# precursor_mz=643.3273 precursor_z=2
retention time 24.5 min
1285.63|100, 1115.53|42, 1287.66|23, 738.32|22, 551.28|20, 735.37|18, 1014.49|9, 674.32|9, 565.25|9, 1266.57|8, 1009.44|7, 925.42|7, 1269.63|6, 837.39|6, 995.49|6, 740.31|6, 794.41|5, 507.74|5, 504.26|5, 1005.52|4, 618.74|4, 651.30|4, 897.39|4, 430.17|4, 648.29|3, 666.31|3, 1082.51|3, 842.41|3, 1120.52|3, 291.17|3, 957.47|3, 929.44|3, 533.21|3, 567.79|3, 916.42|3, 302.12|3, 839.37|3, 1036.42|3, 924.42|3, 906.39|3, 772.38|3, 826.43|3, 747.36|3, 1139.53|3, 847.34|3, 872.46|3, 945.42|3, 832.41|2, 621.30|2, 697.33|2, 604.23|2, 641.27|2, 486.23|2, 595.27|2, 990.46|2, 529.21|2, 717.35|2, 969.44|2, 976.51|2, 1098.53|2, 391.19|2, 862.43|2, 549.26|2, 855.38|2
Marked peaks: 291.17 -> y3; 507.74 -> y9^2; 549.26 -> y10-H2O^2; 551.28 -> y5; 648.29 -> y6-H2O; 666.31 -> y6; 717.35 -> b7-H2O; 735.37 -> b7; 794.41 -> y7; 832.41 -> b8; 957.47 -> y8; 995.49 -> b9; 1014.49 -> y9; 1082.51 -> b10; 1115.53 -> y10; 1139.53 -> b11; 1285.63 -> precursor
Possible peptides: {"AVTGYKDPYSGK": 0.99}
Mods: none; Formula: C58H88N14O19; Calculated mass: 1284.6350 Da; Matched intensity: 53%; Cleavages seen: 10 of 11; Source protein: Plectin (PLEC, Q15149); Observed mass: 1284.640 Da

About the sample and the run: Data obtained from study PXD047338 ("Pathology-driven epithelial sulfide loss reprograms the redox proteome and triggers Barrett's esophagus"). The sample under study is from Homo sapiens. The study examines protein persulfidation and total proteome changes in esophageal epithelium across healthy squamous, reflux-exposed (GERD) and metaplastic (Barrett's esophagus) tissue from patients. Experimental models altering hydrogen sulfide levels are also used. Experimental condition: material: esophageal biopsy. The digestion used trypsin. Tandem mass spectra were obtained on timsTOF Pro 2.